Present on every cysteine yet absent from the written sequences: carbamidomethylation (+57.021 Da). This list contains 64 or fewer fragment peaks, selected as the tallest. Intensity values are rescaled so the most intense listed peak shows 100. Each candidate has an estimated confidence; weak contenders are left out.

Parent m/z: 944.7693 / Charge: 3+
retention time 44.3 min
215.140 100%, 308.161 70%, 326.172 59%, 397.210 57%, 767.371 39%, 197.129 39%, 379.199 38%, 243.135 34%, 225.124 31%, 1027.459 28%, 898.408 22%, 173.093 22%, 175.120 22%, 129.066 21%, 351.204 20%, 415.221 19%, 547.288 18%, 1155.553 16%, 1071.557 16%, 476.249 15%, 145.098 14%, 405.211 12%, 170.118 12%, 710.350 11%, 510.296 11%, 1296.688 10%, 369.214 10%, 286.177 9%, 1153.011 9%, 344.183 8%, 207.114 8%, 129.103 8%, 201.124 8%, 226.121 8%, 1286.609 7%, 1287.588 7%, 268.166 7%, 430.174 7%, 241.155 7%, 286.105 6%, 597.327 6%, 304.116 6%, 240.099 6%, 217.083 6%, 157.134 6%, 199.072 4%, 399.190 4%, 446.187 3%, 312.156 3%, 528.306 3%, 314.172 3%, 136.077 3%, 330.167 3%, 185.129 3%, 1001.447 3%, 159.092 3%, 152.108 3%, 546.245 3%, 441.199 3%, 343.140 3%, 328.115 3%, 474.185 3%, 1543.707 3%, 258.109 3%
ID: EITALSSEIESEQEMKEMGYAATER (prob. 0.99)
PTMs: none | Calculated monoisotopic mass: 2831.2841 Da | Mass error: +0.7 ppm | Cleavages seen: 16 of 24 | Protein's organism: Homo sapiens
Fragment assignments: a(2) (215.14), b(3)-18 (326.17), b(4)-18 (397.21), y(7) (767.37), b(2) (243.14), b(2)-18 (225.12), y(9) (1027.46), y(8) (898.41), int. TA (173.09), y(1) (175.12), b(4) (415.22), y(5) (547.29), y(10) (1155.55), y(4) (476.25), int. TA-28 (145.10), y(3) (405.21), y(6) (710.35), b(5)-18 (510.30), int. ITA (286.18), y(20)^2 (1153.01), b(3) (344.18), int. LS (201.12), y(11) (1286.61), int. ITA-18 (268.17), int. SSE-18 (286.11), b(6)-18 (597.33), int. SSE (304.12), int. EQ-18 (240.10), int. SE (217.08), int. AL-28 (157.13), int. SE-18 (199.07), int. SEI-18 (312.16), b(5) (528.31), immonium Y (136.08), int. SEI (330.17), int. AL (185.13), y(17)^2 (1001.45), y(8)-17^2 (441.20), int. ESEQ (474.19), y(13) (1543.71), int. EQ (258.11)

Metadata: Material from Homo sapiens was analysed. The proteins had been digested by trypsin. Fragment ions were generated by HCD.